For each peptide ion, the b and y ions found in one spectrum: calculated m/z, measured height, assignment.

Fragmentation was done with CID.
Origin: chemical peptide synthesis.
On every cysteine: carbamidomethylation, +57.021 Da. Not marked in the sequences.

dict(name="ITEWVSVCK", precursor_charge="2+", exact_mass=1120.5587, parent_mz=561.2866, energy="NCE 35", mz=[215.139,247.126,296.660,307.143,344.182,389.699,406.212,454.221,493.244,504.745,530.261,592.312,629.329,716.361,778.392,815.430,907.434,975.460,1008.482], int=[191,1,4,129,59,5,108,58,785,92,177,460,256,41,616,38,999,44,186], ion=["b2","y4 2+","y5 2+","y2","b3","y6 2+","y3","y7 2+","y4","y8 2+","b4","y5","b5","b6","y6","b7","y7","b8","y8"])

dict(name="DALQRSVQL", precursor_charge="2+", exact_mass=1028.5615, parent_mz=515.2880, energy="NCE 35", mz=[187.071,260.160,300.155,336.177,359.229,385.711,422.256,428.214,446.261,449.741,457.775,584.315,602.362,671.347,730.421,770.416,843.505,898.474,914.542], int=[31,195,81,52,35,104,167,56,37,999,37,62,94,51,113,476,20,85,1], ion=["b2","y2","b3","b6 2+","y3","b7 2+","y7 2+","b4","y4","b8 2+","y8 2+","b5","y5","b6","y6","b7","y7","b8","y8"])

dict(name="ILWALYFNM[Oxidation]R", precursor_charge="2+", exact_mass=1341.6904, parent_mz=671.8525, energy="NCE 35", mz=[227.175,322.154,413.255,430.210,436.197,465.729,484.292,558.768,583.266,597.376,615.310,746.329,760.439,859.413,907.508,930.450,1021.551,1116.530,1168.586,1229.614], int=[40,39,122,8,306,6,323,860,614,519,46,999,424,437,228,305,38,218,38,6], ion=["b2","y2","b3","y6 2+","y3","y7 2+","b4","y8 2+","y4","b5","y9 2+","y5","b6","y6","b7","y7","b8","y8","b9","y9"])

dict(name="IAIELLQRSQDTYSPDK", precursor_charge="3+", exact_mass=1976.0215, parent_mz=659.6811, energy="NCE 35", mz=[185.128,262.140,298.213,305.148,359.193,413.185,427.255,446.225,469.295,477.214,512.811,520.730,540.339,576.840,598.781,609.288,634.354,653.423,662.810,684.878,710.336,719.352,775.894,781.482,809.925,825.362,840.415,858.452,896.957,915.965,937.583,953.421,1024.615,1040.453,1152.674,1196.554,1267.700,1368.748,1531.812], int=[2,5,27,1,41,34,83,72,132,16,84,18,122,147,444,66,95,4,9,92,125,430,370,70,58,222,564,11,999,19,29,64,21,93,9,1,3,1,2], ion=["b2","y2","b3","y5 2+","y3","y7 2+","b4","y4","b8 2+","y8 2+","b9 2+","y9 2+","b5","b10 2+","y10 2+","y5","b11 2+","b6","y11 2+","b12 2+","y6","y12 2+","y13 2+","b7","b14 2+","y7","y14 2+","b15 2+","y15 2+","b16 2+","b8","y8","b9","y9","b10","y10","b11","b12","b13"])

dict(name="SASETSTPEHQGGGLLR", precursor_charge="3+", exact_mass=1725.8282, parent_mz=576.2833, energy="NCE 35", mz=[175.119,201.147,246.108,286.679,288.203,350.709,375.151,401.287,419.238,458.309,476.199,483.759,514.220,515.330,532.286,563.231,572.352,582.810,606.760,626.326,664.278,676.849,700.410,720.323,741.371,761.331,784.887,837.469,890.374,966.512,1027.433,1063.564], int=[4,2,32,1,2,6,36,7,52,79,64,11,5,11,583,44,23,50,5,346,61,649,34,1,287,1,999,11,2,2,1,3], ion=["y1","y3 2+","b3","y6 2+","y2","y7 2+","b4","y3","y8 2+","y4","b5","y9 2+","b10 2+","y5","y10 2+","b6","y6","y11 2+","b12 2+","y12 2+","b7","y13 2+","y7","b15 2+","y14 2+","b8","y15 2+","y8","b9","y9","b10","y10"])

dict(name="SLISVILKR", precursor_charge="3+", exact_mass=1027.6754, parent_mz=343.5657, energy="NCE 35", mz=[152.111,175.119,201.123,208.653,265.195,303.214,314.207,314.729,358.245,401.239,414.787,427.789,471.329,500.308,529.382,613.392,628.450,715.482,828.567], int=[1,11,358,1,8,6,39,35,256,2,999,1,60,1,12,1,6,6,1], ion=["y2 2+","y1","b2","y3 2+","y4 2+","y2","b3","y5 2+","y6 2+","b4","y7 2+","b8 2+","y8 2+","b5","y4","b6","y5","y6","y7"])

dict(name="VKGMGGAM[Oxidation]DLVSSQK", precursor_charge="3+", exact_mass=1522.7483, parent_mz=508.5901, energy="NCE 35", mz=[147.113,225.121,228.171,237.131,265.641,274.656,275.171,285.192,301.160,331.198,362.203,374.678,416.233,432.191,449.235,462.229,473.254,488.733,526.258,530.276,538.267,548.304,554.769,581.783,601.313,620.289,625.299,648.800,661.388,689.329,712.847,748.348,776.415,863.375,923.450,976.459,994.487,1075.527,1108.530,1162.559], int=[8,8,50,2,5,30,30,11,8,30,135,82,64,285,888,129,65,612,27,72,240,999,69,78,108,22,21,133,147,62,25,28,211,82,6,77,2,5,1,1], ion=["y1","y4 2+","b2","b5 2+","b6 2+","y5 2+","y2","b3","b7 2+","y6 2+","y3","b8 2+","b4","b9 2+","y4","y8 2+","b5","b10 2+","y10 2+","b6","b11 2+","y5","y11 2+","b12 2+","b7","y12 2+","b13 2+","y13 2+","y6","b14 2+","y14 2+","b8","y7","b9","y8","b10","y9","b11","y11","b12"])

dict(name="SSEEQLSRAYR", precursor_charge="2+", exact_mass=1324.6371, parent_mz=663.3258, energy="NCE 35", mz=[304.114,338.182,383.222,409.219,433.157,447.251,459.220,494.738,511.773,561.215,565.320,576.270,576.294,652.353,674.299,761.331,765.437,893.495,917.432,988.469,1022.538,1151.533,1151.580,1238.612], int=[74,119,34,255,88,691,98,78,999,86,76,193,193,129,92,36,82,50,231,179,35,501,501,8], ion=["b3","y2","y6 2+","y3","b4","y7 2+","b8 2+","b9 2+","y8 2+","b5","y4","b10 2+","y9 2+","y5","b6","b7","y6","y7","b8","b9","y8","b10","y9","y10"])

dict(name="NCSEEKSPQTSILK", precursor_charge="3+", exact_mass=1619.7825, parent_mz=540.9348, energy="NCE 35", mz=[187.144,260.197,275.081,281.184,345.213,362.113,373.281,374.650,393.740,418.166,437.256,460.313,466.693,491.155,501.303,561.361,565.824,581.246,620.198,624.762,630.346,673.862,681.304,689.419,737.846,748.293,753.877,786.472,835.325,873.504,932.378,1001.599,1248.516,1259.684,1346.716,1361.600], int=[1,7,141,1,6,15,5,6,106,12,46,16,14,23,49,46,92,4,14,3,138,999,7,20,7,26,41,62,39,25,1,2,1,1,1,1], ion=["y3 2+","y2","b2","y5 2+","y6 2+","b3","y3","b6 2+","y7 2+","b7 2+","y8 2+","y4","b8 2+","b4","y9 2+","y5","y10 2+","b10 2+","b5","b11 2+","y11 2+","y12 2+","b12 2+","y6","b13 2+","b6","y13 2+","y7","b7","y8","b8","y9","b11","y11","y12","b12"])

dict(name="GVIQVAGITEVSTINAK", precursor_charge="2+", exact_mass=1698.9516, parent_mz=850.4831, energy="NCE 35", mz=[270.181,332.193,398.240,431.237,445.277,497.308,538.303,546.325,568.345,602.333,625.367,633.357,651.867,715.896,732.425,738.451,772.438,821.972,839.499,861.468,962.515,968.541,1067.609,1075.599,1132.621,1154.642,1203.658,1255.689,1302.726,1368.773,1430.785,1482.816,1543.869,1553.853], int=[9,229,40,8,140,180,10,361,262,126,129,595,11,152,277,707,72,165,214,312,999,181,475,198,851,311,579,70,146,277,33,70,2,133], ion=["b3","y3","b4","y8 2+","y4","b5","y10 2+","y5","b6","y12 2+","b7","y6","y13 2+","y14 2+","y7","b8","y15 2+","y16 2+","b9","y8","y9","b10","b11","y10","y11","b12","y12","b13","y13","b14","y14","b15","y15","b16"])

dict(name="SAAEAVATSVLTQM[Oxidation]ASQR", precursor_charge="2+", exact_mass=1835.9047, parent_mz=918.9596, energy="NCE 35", mz=[303.178,359.156,390.210,430.193,461.247,525.274,529.262,600.299,608.282,701.346,704.367,736.341,788.378,837.388,875.444,887.447,950.472,1000.531,1049.541,1101.579,1136.573,1229.637,1237.620,1308.658,1376.673,1407.726,1447.710,1478.763,1534.742,1662.800], int=[84,7,387,43,269,8,120,100,591,151,12,598,72,999,77,258,755,361,275,204,298,169,193,260,190,17,386,18,152,116], ion=["y2","b4","y3","b5","y4","y9 2+","b6","b7","y5","b8","y13 2+","y6","b9","y7","y17 2+","b10","y8","b11","y9","b12","y10","b13","y11","y12","b14","y13","b15","y14","b16","b17"])

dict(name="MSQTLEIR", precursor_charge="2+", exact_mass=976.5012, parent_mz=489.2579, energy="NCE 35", mz=[175.119,219.080,265.668,288.203,316.192,347.138,380.222,417.246,423.738,448.186,530.330,561.270,631.377,690.313,759.436,803.397,846.468], int=[190,192,2,451,4,105,483,768,136,247,466,237,999,108,645,96,589], ion=["y1","b2","y4 2+","y2","y5 2+","b3","y6 2+","y3","y7 2+","b4","y4","b5","y5","b6","y6","b7","y7"])